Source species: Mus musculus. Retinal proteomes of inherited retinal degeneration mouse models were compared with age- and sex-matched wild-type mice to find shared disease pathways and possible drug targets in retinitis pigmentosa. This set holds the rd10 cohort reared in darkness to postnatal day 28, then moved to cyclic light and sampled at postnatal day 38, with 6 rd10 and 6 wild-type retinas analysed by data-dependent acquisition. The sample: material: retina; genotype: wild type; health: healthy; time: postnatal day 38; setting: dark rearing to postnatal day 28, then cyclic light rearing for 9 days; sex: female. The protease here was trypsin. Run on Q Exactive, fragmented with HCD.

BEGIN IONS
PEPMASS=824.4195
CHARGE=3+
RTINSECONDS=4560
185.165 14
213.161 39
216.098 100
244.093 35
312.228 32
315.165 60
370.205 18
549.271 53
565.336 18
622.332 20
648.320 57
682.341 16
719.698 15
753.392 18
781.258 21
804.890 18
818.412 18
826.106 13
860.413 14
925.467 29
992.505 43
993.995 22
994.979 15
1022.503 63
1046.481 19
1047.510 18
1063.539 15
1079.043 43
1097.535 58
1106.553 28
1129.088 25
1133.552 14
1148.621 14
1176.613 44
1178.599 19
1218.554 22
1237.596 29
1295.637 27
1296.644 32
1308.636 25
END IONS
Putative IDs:
1) TNVLGHLQQGGAPTPFDRNYGTK - 0.90
Modifications: none | Precursor error: +0.5 ppm | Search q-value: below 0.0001 | Protein: ATP-dependent 6-phosphofructokinase, liver type (Pfkl, P12382) | Position in protein: 655-677 | Organism: Mus musculus | Neutral mass: 2470.237 Da
Annotation:
* 1097.535 = y9
* 549.271 = y9++
* 1295.637 = y11 +PT
* 648.320 = y11++
* 804.890 = y15++
* 925.467 = y17++ +LQ
* 993.995 = y18++ +H
* 1022.503 = y19++ +G
* 1079.043 = y20++ +L
* 719.698 = y20+++
* 216.098 = b2 +TN
* 315.165 = b3 +V
* 622.332 = b6 +LGH
* 1176.613 = b12
* 860.413 = y16-NH3++
* 1148.621 = a12
* 818.412 = parent-H2O+++
* 185.165 = internal-VL-CO
* 213.161 = internal-VL
* 370.205 = internal-LQQ
* 1296.644 = y11 13C